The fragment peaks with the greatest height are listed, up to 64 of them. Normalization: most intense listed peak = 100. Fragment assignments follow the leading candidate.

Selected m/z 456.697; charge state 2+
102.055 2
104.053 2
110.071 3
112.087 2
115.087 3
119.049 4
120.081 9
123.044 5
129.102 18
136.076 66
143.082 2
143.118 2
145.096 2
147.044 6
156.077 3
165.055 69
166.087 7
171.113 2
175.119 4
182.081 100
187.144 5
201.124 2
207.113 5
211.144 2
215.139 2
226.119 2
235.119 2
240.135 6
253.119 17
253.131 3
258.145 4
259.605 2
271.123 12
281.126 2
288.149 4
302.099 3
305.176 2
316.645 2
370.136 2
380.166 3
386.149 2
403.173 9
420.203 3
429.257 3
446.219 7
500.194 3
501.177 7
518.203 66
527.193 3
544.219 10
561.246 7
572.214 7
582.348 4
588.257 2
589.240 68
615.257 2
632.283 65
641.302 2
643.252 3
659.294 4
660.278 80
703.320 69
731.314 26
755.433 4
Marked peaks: [(182.081, "y1 +Y"), (253.119, "y2 +A"), (288.149, "b2 +MR"), (403.173, "b3 +D"), (518.203, "b4 +D"), (259.605, "b4++"), (589.240, "b5 +A"), (660.278, "b6 +A"), (731.314, "b7 +A"), (271.123, "b2-NH3"), (386.149, "b3-NH3"), (500.194, "b4-H2O"), (501.177, "b4-NH3"), (572.214, "b5-NH3"), (643.252, "b6-NH3"), (561.246, "a5"), (632.283, "a6"), (703.320, "a7"), (115.087, "int AA-CO"), (143.082, "int AA"), (302.099, "int DDA"), (104.053, "M immonium"), (112.087, "R-NH3 immonium"), (136.076, "Y immonium")]
Suggested sequence: MRDDAAAY (prob. 0.99)
Modified residues: none
Share of listed intensity explained: 73%
Protein: Small ribosomal subunit protein eS6 (rps-6, Q9NEN6)
Protein positions: 202-209
Organism: Caenorhabditis elegans
Measured neutral mass: 911.379 Da
Termini: one end was not made by the enzyme
Residues whose order the peaks leave open: M1-R2

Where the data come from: Taxonomy: Caenorhabditis elegans. Experimental condition: strain: syp-4::ha(ie29); gfp::cosa-1(meIs8); genotype: HA-tagged SYP-4, GFP-tagged COSA-1; material: meiotic nuclei from germline; time: young adult (48 hours after L1); medium: peptone-enriched nematode growth medium with E. coli OP50; treatment: bait: anti-HA antibody (SYP-4::HA); extract: anti-HA immunoprecipitation, in-gel digestion. Protease: chymotrypsin.